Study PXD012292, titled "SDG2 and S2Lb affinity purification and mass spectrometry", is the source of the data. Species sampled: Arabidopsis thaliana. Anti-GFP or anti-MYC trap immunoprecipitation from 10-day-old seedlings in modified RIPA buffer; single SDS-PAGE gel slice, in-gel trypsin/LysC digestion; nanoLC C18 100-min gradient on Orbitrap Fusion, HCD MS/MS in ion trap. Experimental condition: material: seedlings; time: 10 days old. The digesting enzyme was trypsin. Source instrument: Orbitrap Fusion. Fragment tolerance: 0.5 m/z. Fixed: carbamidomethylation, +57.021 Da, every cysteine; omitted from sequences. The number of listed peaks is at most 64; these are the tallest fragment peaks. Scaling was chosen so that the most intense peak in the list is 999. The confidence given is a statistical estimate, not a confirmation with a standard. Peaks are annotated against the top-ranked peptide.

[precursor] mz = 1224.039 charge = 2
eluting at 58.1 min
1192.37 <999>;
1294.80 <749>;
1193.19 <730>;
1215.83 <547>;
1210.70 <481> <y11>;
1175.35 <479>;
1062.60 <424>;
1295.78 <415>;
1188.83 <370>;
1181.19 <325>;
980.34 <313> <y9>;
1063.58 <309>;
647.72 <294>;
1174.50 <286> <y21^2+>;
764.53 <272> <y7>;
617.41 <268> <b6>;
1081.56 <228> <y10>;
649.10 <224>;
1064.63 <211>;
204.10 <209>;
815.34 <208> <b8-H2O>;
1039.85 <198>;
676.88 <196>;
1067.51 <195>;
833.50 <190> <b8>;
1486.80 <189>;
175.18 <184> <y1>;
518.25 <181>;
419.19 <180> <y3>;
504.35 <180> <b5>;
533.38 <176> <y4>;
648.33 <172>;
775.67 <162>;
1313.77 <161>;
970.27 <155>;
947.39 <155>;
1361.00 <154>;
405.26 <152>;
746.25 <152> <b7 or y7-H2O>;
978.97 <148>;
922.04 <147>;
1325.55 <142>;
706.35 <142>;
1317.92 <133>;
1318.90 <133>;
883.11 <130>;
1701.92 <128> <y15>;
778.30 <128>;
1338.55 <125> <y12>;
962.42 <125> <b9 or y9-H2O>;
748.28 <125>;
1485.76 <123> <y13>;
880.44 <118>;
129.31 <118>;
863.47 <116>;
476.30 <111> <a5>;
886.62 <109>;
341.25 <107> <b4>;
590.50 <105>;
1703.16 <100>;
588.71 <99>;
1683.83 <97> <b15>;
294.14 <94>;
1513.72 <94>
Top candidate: VPSGYLESEFQETTDSGSNPM[+15.9949]R
Match probability: 99%
Neutral mass: 2446.063 Da | Residues the ladder does not order: P2-G4, T14-D15, S16-S18, P20-M21